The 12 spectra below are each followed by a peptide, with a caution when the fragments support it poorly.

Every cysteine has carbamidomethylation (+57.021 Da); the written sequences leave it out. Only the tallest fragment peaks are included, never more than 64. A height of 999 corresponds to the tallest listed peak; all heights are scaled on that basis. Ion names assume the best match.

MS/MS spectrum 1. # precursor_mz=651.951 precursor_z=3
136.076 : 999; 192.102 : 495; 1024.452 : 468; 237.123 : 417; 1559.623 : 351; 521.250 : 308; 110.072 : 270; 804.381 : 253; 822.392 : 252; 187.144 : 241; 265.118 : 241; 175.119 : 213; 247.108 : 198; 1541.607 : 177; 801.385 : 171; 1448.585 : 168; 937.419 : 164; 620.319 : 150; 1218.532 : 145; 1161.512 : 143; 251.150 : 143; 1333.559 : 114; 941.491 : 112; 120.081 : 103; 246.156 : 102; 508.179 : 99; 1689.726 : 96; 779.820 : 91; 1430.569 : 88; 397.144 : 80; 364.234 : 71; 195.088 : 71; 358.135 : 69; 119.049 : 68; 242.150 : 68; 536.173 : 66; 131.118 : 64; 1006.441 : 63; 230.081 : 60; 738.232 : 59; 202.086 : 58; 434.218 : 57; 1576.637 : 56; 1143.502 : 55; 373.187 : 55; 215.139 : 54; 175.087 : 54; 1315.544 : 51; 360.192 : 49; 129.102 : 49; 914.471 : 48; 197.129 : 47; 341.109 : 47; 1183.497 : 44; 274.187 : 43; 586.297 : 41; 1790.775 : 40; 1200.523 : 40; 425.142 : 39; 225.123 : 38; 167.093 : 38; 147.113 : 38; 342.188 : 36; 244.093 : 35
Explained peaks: 175.119 (y1+); 274.187 (y2+); 434.218 (y3+); 521.250 (y4+); 620.319 (y5+); 822.392 (y6+); 937.419 (y7+); 1024.452 (y8+); 1161.512 (y9+); 1218.532 (y10+); 1333.559 (y11+); 1448.585 (y12+); 1576.637 (y13+); 1689.726 (y14+); 1790.775 (y15+); 265.118 (b2+); 804.381 (y6-H2O+); 1006.441 (y8-H2O+); 1143.502 (y9-H2O+); 1200.523 (y10-H2O+); 1315.544 (y11-H2O+); 1430.569 (y12-H2O+); 1559.623 (y13-NH3+); 779.820 (y13-H2O++); 247.108 (b2-H2O+); 360.192 (b3-H2O+); 237.123 (a2+); 167.093 (internal-GH-CO); 187.144 (internal-TI-CO); 195.088 (internal-GH); 197.129 (internal-TI-H2O); 215.139 (internal-TI); 242.150 (internal-IQ); 244.093 (internal-QD); 397.144 (internal-DGHS); 425.142 (internal-DDGH); 110.072 (immonium H); 136.076 (immonium Y)
Possible identities:
* YTIQDDGHSDW(ox)VSCVR (0.90)
Elemental formula: C82H120N24O30S
Cleavages seen: 15 of 15
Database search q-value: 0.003
From protein: Small ribosomal subunit protein RACK1 (LOC118272196, A0A2H1WAA4)
Location: 140-155
Order not shown by the fragments: none

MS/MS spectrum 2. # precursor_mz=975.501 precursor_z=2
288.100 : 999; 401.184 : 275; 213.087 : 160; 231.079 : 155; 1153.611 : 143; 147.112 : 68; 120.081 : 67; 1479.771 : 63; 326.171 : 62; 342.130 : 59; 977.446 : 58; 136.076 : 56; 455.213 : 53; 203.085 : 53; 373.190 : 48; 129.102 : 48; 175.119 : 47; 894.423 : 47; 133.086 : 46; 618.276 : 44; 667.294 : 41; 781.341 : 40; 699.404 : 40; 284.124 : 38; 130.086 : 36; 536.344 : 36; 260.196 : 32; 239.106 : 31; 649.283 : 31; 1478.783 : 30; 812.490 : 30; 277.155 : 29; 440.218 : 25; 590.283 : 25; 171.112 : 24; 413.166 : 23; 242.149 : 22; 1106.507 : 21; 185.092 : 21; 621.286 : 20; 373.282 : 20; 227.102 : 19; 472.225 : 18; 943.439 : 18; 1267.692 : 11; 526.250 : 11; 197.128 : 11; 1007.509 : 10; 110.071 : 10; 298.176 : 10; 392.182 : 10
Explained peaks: 147.112 (y1+); 260.196 (y2+); 373.282 (y3+); 536.344 (y4+); 699.404 (y5+); 812.490 (y6+); 1153.611 (y9+); 1478.783 (y12+); 231.079 (b2+); 288.100 (b3+); 401.184 (b4+); 472.225 (b5+); 129.102 (y1-H2O+); 130.086 (y1-NH3+); 203.085 (a2+); 373.190 (a4+); 171.112 (internal-GL); 185.092 (internal-PD-CO); 213.087 (internal-PD); 227.102 (internal-PE); 242.149 (internal-GLA); 277.155 (internal-LY); 284.124 (internal-APD); 326.171 (internal-PDL); 342.130 (internal-PED); 392.182 (internal-DLY); 440.218 (internal-LYY); 455.213 (internal-DLPE); 618.276 (internal-PEDLY); 667.294 (internal-PDLPED); 781.341 (internal-PEDLYY); 136.076 (immonium Y)
Possible identities:
* (fo)-AMGLAPDLPEDLYYLIK (0.90)
Elemental formula: C91H140N18O27S
Cleavages seen: 11 of 16
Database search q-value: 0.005
From protein: Small ribosomal subunit protein uS15 (RpS13, Q962R6)
Location: 77-93
Order not shown by the fragments: A1-M2, P6-L8, P9-D11

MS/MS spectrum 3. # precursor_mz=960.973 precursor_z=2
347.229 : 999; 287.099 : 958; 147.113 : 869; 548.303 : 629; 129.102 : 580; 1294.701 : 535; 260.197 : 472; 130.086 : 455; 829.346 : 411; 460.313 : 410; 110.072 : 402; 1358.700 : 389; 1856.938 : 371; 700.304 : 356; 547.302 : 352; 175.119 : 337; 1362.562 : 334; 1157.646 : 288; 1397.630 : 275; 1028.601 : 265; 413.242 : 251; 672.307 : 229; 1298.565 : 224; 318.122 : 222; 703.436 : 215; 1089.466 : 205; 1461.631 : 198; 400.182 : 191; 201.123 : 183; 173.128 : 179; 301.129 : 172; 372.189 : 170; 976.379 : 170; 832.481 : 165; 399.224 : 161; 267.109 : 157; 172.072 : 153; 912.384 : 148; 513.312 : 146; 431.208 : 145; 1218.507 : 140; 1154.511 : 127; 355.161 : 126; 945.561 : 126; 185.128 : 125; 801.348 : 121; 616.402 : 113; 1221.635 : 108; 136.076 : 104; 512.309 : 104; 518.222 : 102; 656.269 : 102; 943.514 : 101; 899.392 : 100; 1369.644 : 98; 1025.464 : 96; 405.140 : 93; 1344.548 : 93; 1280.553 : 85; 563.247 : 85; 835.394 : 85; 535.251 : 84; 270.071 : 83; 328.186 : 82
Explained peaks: 147.113 (y1+); 260.197 (y2+); 347.229 (y3+); 460.313 (y4+); 616.402 (y6+); 703.436 (y7+); 832.481 (y8+); 945.561 (y9+); 1221.635 (y11+); 1358.700 (y12+); 172.072 (b2+); 287.099 (b3+); 400.182 (b4+); 563.247 (b5+); 700.304 (b6+); 829.346 (b7+); 976.379 (b8+); 1089.466 (b9+); 1218.507 (b10+); 1362.562 (b12+); 1461.631 (b13+); 129.102 (y1-H2O+); 130.086 (y1-NH3+); 1028.601 (y10-CH4SO+); 1157.646 (y11-CH4SO+); 1294.701 (y12-CH4SO+); 270.071 (b3-NH3+); 912.384 (b8-CH4SO+); 1025.464 (b9-CH4SO+); 1154.511 (b10-CH4SO+); 1298.565 (b12-CH4SO+); 1344.548 (b12-H2O+); 1397.630 (b13-CH4SO+); 372.189 (a4+); 535.251 (a5+); 672.307 (a6+); 801.348 (a7+); 173.128 (internal-IS-CO); 201.123 (internal-IS); 267.109 (internal-HE); 301.129 (internal-YH); 110.072 (immonium H); 136.076 (immonium Y)
Possible identities:
* GNDLYHEM(ox)IESGVISLK (0.99)
Elemental formula: C83H133N21O29S
Cleavages seen: 15 of 16
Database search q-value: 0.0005
Order not shown by the fragments: G1-N2

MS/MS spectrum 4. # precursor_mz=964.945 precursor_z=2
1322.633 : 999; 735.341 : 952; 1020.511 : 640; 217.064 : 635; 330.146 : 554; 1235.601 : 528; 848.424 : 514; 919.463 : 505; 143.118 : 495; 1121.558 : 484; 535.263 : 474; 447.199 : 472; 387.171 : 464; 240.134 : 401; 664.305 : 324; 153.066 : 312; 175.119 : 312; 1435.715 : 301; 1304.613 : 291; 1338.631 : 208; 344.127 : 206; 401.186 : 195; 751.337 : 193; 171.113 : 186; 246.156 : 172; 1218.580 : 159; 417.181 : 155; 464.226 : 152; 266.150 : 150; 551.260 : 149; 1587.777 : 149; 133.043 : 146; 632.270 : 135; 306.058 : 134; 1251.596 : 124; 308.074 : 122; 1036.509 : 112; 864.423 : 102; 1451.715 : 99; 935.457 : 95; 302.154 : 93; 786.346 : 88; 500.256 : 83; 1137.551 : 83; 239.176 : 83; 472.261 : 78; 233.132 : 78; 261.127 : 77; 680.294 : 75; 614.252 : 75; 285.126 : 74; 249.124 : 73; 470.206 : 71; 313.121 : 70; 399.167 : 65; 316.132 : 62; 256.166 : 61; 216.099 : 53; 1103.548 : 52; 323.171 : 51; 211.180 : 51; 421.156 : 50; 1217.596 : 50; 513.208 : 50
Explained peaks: 175.119 (y1+); 551.260 (y4+); 680.294 (y5+); 751.337 (y6+); 864.423 (y7+); 935.457 (y8+); 1036.509 (y9+); 1137.551 (y10+); 1251.596 (y11+); 1338.631 (y12+); 1451.715 (y13+); 171.113 (b2+); 143.118 (a2+); 133.043 (immonium C(cam))
Possible identities:
* AVCM(ox)LSNTTAIAEAW(diox)SR (0.85)
Elemental formula: C79H129N23O29S2
Cleavages seen: 12 of 16
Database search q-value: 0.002
From protein: Tubulin alpha chain (LOC118281144, A0A2H1WFF5)
Location: 374-390
Order not shown by the fragments: A1-V2, C3-M4, A14-S16

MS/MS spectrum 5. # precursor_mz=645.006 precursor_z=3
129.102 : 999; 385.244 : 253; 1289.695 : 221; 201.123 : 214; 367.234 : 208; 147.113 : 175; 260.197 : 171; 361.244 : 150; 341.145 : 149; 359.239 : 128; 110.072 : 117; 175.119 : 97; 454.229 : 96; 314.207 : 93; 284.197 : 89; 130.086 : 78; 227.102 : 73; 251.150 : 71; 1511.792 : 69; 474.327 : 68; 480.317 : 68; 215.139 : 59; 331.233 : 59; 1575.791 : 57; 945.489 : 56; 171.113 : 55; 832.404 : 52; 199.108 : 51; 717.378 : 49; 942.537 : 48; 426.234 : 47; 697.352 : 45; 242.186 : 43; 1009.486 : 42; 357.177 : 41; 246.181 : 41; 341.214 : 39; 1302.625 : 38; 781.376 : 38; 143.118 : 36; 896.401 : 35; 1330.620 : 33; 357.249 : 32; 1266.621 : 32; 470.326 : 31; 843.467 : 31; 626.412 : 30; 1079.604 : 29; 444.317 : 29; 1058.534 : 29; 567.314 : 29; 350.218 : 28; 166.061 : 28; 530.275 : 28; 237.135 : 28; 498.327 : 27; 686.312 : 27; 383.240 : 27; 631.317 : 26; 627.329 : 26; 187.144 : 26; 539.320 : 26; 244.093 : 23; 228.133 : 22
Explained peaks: 147.113 (y1+); 246.181 (y2+); 383.240 (y3+); 530.275 (y4+); 781.376 (y6+); 896.401 (y7+); 1009.486 (y8+); 1575.791 (y13+); 697.352 (b6+); 129.102 (y1-H2O+); 130.086 (y1-NH3+); 717.378 (y6-CH4SO+); 832.404 (y7-CH4SO+); 945.489 (y8-CH4SO+); 1511.792 (y13-CH4SO+); 567.314 (b10-H2O++); 201.123 (a2+); 110.072 (immonium H)
Possible identities:
* DLKPENLLLDHNM(ox)HVK at M+1 (0.98)
Elemental formula: C84H138N24O26S
Cleavages seen: 9 of 15
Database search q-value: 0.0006
Order not shown by the fragments: D1-K3, P4-N6, H11-N12

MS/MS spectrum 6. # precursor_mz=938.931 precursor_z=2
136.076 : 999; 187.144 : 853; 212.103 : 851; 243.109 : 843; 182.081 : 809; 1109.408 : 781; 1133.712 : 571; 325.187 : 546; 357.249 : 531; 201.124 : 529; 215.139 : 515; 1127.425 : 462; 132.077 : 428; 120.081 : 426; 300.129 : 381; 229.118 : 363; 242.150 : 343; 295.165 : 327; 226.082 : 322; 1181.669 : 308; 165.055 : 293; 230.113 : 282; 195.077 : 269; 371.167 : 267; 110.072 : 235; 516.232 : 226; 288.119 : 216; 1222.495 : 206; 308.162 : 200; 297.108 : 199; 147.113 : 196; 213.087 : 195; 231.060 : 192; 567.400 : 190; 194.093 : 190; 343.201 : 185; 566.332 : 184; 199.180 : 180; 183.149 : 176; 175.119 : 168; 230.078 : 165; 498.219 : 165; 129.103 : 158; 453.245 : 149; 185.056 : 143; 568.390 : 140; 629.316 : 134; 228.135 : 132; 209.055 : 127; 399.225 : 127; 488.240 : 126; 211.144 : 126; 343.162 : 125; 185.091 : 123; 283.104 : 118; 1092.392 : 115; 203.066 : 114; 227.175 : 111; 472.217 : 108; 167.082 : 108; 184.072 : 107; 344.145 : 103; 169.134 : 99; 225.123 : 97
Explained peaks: 182.081 (y1+); 295.165 (y2+); 243.109 (b2+); 300.129 (b3+); 371.167 (b4+); 472.217 (b5+); 1127.425 (b10+); 226.082 (b2-NH3+); 283.104 (b3-NH3+); 1109.408 (b10-H2O+); 1222.495 (b11-H2O+); 212.103 (internal-GAT-H2O); 230.113 (internal-GAT); 325.187 (internal-LQT-H2O); 343.201 (internal-LQT); 136.076 (immonium Y)
Possible identities:
* NQGATCYMNSLLQTLY (0.90)
Elemental formula: C80H125N21O27S2
Cleavages seen: 7 of 15
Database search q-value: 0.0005
Order not shown by the fragments: N1-Q2, C6-S10, L11-T14

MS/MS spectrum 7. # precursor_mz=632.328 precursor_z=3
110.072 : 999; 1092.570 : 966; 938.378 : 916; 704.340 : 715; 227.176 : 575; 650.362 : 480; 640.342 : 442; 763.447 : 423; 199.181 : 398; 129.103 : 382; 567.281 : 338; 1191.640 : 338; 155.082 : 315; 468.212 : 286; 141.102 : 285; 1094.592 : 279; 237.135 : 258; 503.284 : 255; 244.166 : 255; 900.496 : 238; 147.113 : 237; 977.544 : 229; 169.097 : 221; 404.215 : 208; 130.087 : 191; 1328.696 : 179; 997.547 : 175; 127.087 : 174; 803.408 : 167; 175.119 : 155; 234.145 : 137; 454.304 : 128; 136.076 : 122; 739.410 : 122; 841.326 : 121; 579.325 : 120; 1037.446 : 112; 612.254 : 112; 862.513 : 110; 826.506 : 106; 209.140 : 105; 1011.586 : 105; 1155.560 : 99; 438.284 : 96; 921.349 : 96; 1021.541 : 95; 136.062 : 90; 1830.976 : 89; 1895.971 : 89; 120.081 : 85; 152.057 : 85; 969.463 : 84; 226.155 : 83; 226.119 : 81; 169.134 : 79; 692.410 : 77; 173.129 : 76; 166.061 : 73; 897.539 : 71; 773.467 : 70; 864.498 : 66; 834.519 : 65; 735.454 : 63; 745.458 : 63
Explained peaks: 147.113 (y1+); 234.145 (y2+); 468.212 (y4+); 567.281 (y5+); 704.340 (y6+); 803.408 (y7+); 169.097 (b2+); 438.284 (b4+); 650.362 (b6+); 763.447 (b7+); 862.513 (b8+); 977.544 (b9+); 1092.570 (b10+); 1191.640 (b11+); 1328.696 (b12+); 129.103 (y1-H2O+); 130.087 (y1-NH3+); 404.215 (y4-CH4SO+); 503.284 (y5-CH4SO+); 640.342 (y6-CH4SO+); 739.410 (y7-CH4SO+); 969.463 (y9-CH4SO+); 141.102 (a2+); 735.454 (a7+); 834.519 (a8+); 209.140 (internal-VH-CO); 237.135 (internal-VH); 579.325 (internal-PIRPD); 692.410 (internal-PIRPDL); 110.072 (immonium H)
Possible identities:
* APIRPDLVN(deam)DVHVSM(ox)SK (0.99)
Elemental formula: C81H135N23O27S
Cleavages seen: 12 of 16
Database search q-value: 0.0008
Order not shown by the fragments: A1-P2, I3-R4, P5-D6, S14-M15

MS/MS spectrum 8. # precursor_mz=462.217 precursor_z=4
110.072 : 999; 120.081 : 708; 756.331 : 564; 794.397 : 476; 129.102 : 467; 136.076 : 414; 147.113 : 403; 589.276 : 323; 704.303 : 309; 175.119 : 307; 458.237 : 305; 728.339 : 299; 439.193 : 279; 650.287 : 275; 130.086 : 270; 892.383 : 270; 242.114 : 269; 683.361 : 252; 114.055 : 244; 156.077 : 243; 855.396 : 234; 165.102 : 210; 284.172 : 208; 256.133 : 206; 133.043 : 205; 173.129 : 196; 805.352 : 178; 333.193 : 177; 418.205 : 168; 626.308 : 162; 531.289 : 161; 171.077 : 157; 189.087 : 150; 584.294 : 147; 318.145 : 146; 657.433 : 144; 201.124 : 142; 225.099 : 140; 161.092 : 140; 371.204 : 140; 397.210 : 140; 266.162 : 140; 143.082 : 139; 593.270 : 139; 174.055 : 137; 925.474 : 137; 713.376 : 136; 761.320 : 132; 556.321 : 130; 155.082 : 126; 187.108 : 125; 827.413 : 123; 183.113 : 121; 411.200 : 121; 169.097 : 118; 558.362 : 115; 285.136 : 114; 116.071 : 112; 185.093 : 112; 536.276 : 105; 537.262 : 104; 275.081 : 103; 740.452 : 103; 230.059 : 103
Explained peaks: 147.113 (y1+); 284.172 (y2+); 371.204 (y3+); 458.237 (y4+); 589.276 (y5+); 704.303 (y6+); 805.352 (y7+); 892.383 (y8+); 855.396 (b8+); 129.102 (y1-H2O+); 130.086 (y1-NH3+); 266.162 (y2-H2O+); 187.108 (a2+); 318.145 (internal-PGY); 439.193 (internal-N(deam)SVH); 110.072 (immonium H); 136.076 (immonium Y)
Possible identities:
* VN(deam)SVHPGYVSTDMSSHK (0.90)
Elemental formula: C78H120N22O28S
Cleavages seen: 9 of 16
Order not shown by the fragments: V1-Y8

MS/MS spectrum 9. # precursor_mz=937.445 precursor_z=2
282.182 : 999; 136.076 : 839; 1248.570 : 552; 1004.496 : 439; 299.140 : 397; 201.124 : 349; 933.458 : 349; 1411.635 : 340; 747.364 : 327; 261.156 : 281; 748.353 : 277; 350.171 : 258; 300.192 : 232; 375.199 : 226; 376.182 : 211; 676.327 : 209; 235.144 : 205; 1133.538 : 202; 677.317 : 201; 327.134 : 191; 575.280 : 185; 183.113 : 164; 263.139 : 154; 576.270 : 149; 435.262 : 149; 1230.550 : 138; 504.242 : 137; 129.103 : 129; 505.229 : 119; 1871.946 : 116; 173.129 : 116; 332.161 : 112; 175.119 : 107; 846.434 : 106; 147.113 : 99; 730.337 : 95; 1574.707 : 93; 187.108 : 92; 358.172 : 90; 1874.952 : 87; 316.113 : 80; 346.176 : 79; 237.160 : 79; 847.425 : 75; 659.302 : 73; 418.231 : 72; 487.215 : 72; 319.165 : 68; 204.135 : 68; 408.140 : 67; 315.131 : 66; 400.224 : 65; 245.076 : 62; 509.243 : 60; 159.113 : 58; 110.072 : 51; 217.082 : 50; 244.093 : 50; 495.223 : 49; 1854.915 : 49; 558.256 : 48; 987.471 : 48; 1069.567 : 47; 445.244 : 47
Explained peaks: 147.113 (y1+); 204.135 (y2+); 261.156 (y3+); 375.199 (y4+); 504.242 (y5+); 575.280 (y6+); 676.327 (y7+); 747.364 (y8+); 846.434 (y9+); 933.458 (y10+); 1004.496 (y11+); 1133.538 (y12+); 1248.570 (y13+); 1411.635 (y14+); 1574.707 (y15+); 201.124 (b2+); 300.192 (b3+); 129.103 (y1-H2O+); 187.108 (y2-NH3+); 358.172 (y4-NH3+); 487.215 (y5-NH3+); 558.256 (y6-NH3+); 659.302 (y7-NH3+); 730.337 (y8-NH3+); 987.471 (y11-NH3+); 1230.550 (y13-H2O+); 183.113 (b2-H2O+); 282.182 (b3-H2O+); 445.244 (b4-H2O+); 173.129 (a2+); 217.082 (internal-N(deam)E-CO); 235.144 (internal-VY-CO); 244.093 (internal-EN); 245.076 (internal-N(deam)E); 263.139 (internal-VY); 299.140 (internal-YY-CO); 315.131 (internal-AEN); 316.113 (internal-N(deam)EA); 327.134 (internal-YY); 332.161 (internal-SVY-H2O); 350.171 (internal-SVY); 408.140 (internal-YN(deam)E); 136.076 (immonium Y)
Possible identities:
* ISVYYN(deam)EASVATAENGGK (0.99)
Elemental formula: C81H124N20O31
Cleavages seen: 16 of 17
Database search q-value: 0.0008
Order not shown by the fragments: I1-S2

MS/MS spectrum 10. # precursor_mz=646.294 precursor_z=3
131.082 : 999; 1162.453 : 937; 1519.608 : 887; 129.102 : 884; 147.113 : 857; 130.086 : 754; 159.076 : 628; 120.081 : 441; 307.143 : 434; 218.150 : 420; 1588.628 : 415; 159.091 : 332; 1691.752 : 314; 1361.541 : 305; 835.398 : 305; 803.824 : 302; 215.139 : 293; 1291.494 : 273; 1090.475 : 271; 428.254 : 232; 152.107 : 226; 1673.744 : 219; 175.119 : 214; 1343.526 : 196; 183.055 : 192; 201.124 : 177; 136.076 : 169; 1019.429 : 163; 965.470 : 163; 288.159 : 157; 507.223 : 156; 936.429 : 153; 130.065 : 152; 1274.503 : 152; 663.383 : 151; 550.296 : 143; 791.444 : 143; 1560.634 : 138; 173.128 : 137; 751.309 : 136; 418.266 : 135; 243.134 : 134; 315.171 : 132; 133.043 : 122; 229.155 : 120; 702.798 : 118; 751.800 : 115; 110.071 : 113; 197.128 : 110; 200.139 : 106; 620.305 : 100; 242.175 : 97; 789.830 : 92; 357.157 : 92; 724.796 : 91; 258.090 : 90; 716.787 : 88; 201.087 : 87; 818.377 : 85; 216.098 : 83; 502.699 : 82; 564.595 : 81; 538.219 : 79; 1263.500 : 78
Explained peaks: 147.113 (y1+); 218.150 (y2+); 418.266 (y4+); 1691.752 (y14+); 564.595 (y14+++); 159.076 (b2+); 1162.453 (b10+); 1291.494 (b11+); 1519.608 (b13+); 129.102 (y1-H2O+); 130.086 (y1-NH3+); 200.139 (y2-H2O+); 201.124 (y2-NH3+); 1673.744 (y14-H2O+); 1588.628 (b14-H2O+); 131.082 (a2+); 1263.500 (a11+); 215.139 (internal-EL-CO); 243.134 (internal-EL); 258.090 (internal-PC); 357.157 (internal-PCV); 120.081 (immonium F); 133.043 (immonium C(cam))
Possible identities:
* SASPCVLFFDELDSIAK, carrying a calcium ion in place of two protons (+37.947 Da) at an undetermined site (0.40)

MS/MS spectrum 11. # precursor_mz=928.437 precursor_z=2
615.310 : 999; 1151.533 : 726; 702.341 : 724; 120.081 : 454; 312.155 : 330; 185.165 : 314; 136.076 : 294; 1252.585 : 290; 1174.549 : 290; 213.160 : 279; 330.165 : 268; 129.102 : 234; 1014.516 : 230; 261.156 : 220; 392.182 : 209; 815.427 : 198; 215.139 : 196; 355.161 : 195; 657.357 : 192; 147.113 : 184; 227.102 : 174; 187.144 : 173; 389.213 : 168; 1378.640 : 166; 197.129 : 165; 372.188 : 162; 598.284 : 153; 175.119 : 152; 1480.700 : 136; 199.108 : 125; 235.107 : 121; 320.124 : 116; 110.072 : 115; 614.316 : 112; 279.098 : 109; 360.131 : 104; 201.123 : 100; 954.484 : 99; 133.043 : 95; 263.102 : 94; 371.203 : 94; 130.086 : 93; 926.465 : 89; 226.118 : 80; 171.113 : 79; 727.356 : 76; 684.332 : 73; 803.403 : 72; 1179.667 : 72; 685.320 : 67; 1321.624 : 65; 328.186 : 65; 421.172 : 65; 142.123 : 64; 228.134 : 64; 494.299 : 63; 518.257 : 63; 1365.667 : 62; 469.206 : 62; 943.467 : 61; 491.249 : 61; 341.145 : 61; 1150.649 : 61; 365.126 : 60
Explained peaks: 147.113 (y1+); 261.156 (y2+); 389.213 (y3+); 518.257 (y4+); 615.310 (y5+); 702.341 (y6+); 815.427 (y7+); 1014.516 (y9+); 1174.549 (y10+); 1321.624 (y11+); 1378.640 (y12+); 215.139 (b2+); 330.165 (b3+); 129.102 (y1-H2O+); 130.086 (y1-NH3+); 371.203 (y3-H2O+); 372.188 (y3-NH3+); 598.284 (y5-NH3+); 684.332 (y6-H2O+); 685.320 (y6-NH3+); 926.465 (y8-NH3+); 197.129 (b2-H2O+); 312.155 (b3-H2O+); 187.144 (a2+); 199.108 (internal-PE-CO); 201.123 (internal-IS); 227.102 (internal-PE); 235.107 (internal-DF-CO); 263.102 (internal-DF); 320.124 (internal-DFG); 355.161 (internal-PEQ); 360.131 (internal-CAQ); 365.126 (internal-GFC); 421.172 (internal-TDFG); 469.206 (internal-PEQN); 120.081 (immonium F); 133.043 (immonium C(cam))
Possible identities:
* LTDFGFCAQISPEQNK at M+1 (0.99)
Elemental formula: C81H123N21O27S
Cleavages seen: 13 of 15
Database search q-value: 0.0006
Order not shown by the fragments: L1-T2, A8-Q9

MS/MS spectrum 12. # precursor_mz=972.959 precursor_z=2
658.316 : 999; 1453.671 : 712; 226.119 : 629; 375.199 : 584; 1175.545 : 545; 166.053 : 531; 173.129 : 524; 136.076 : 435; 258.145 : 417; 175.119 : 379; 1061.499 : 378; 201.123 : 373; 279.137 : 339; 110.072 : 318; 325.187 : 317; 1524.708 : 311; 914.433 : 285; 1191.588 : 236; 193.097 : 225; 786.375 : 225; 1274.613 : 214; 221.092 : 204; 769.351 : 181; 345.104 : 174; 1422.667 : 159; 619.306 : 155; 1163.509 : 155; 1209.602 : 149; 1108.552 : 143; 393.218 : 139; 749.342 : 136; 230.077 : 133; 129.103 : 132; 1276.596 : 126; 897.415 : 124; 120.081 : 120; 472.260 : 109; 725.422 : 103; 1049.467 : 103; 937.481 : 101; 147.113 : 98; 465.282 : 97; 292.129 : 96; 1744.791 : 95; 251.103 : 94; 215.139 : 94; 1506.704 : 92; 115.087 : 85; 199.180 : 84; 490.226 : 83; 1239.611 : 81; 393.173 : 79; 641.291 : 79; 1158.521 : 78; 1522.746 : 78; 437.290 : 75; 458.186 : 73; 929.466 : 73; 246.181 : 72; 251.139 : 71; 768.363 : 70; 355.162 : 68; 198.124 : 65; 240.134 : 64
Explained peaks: -
Possible identities: not identified

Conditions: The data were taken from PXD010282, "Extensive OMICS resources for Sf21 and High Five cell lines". Species in the dataset: Spodoptera frugiperda and Trichoplusia ni. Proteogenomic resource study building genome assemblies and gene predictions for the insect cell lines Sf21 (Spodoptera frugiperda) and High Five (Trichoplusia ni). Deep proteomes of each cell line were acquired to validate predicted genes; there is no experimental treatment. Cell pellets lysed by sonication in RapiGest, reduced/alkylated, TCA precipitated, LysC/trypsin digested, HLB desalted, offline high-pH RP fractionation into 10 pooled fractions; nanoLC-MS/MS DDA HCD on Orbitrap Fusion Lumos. Digestion protease: trypsin. Fragment peaks have been charge-reduced to 1+ wherever their charge could be determined.